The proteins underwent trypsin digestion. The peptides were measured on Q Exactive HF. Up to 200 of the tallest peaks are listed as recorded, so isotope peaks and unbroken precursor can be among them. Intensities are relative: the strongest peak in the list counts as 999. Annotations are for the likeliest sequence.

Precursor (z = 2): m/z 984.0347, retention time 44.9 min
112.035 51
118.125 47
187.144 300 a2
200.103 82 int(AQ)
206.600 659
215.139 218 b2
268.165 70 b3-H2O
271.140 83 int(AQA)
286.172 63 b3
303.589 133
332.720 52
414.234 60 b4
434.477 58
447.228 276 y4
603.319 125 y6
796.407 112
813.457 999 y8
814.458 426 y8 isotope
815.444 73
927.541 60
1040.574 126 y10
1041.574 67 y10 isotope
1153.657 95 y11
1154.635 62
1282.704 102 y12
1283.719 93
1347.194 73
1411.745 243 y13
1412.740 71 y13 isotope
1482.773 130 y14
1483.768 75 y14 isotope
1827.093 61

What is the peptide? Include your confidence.
* TLAQAAEELNIPLGVGSQR [confident]

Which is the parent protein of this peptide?
Isopentenyl-diphosphate delta-isomerase (fni, Q8U2H9), residues 85 to 103 (not unique: other genes encoding it, 1).

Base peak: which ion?
m/z 813.457: y8, the last 8 residues (PLGVGSQR), charge 1+.